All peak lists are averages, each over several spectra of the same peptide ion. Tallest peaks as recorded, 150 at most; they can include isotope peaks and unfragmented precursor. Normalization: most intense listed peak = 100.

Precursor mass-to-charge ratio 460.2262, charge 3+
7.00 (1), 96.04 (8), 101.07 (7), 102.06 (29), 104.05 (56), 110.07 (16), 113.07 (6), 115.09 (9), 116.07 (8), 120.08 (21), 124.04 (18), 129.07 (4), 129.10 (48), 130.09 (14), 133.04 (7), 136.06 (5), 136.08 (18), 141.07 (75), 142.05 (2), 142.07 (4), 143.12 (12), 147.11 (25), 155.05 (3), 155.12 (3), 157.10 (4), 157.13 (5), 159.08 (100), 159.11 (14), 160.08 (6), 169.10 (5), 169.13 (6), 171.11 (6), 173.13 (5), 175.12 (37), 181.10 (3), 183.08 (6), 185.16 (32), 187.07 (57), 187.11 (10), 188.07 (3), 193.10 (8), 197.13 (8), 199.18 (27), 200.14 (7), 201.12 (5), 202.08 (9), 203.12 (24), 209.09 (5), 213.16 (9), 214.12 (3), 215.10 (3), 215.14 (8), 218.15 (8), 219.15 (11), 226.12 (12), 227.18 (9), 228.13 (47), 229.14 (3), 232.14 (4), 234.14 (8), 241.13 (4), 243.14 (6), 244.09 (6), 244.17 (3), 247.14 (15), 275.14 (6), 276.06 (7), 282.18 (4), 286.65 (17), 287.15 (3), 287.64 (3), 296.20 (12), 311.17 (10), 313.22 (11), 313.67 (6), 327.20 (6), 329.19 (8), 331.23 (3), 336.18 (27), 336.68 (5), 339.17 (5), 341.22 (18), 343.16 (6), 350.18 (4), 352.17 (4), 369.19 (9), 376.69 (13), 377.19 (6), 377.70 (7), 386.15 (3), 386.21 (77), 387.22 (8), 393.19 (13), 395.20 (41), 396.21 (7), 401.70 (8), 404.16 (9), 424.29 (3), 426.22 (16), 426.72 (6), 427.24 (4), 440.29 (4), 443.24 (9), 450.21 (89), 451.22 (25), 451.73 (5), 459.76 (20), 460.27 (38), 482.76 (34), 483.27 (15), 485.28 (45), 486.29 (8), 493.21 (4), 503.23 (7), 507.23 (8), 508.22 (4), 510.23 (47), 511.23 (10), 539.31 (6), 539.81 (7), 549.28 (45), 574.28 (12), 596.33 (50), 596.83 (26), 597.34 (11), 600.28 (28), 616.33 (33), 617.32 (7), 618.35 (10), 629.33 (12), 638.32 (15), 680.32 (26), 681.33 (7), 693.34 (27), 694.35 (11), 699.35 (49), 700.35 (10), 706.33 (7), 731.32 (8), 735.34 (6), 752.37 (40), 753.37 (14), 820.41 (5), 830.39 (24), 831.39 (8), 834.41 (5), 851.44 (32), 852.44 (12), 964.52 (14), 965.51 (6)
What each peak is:
imm(M): 104.05
a1: 133.04
y1: 175.12
internal VGA: 228.13
internal VGA isotope: 229.14
y5-64^2: 243.14
y5^2: 275.14
b2: 276.06
internal PVV: 296.20
y3-64: 329.19
b6^2: 350.18
y4-64: 386.21
y4-64 isotope: 387.22
y3: 393.19
b3: 404.16
internal KPVV: 424.29
internal PVVM: 427.24
y4: 450.21
y5-64: 485.28
y5-64 isotope: 486.29
y5: 549.28
b5: 600.28
y6-64: 616.33
y6-64 isotope: 617.32
y6: 680.32
y6 isotope: 681.33
b6: 699.35
b6 isotope: 700.35
b7: 830.39
b7 isotope: 831.39
Leading candidate: C[Carbamidomethyl]DKPVVMVGAM[Oxidation]R
Conf.: 0.99
Elemental formula: C56H99N17O17S3
Calculated monoisotopic mass: 1377.6567 Da
Backbone bonds with an ion: 8 of 11
Residues whose order the peaks leave open: C1-D2, P4-V5, A10-M11

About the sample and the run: The sample originates from Escherichia coli. Fragmentation was done with HCD.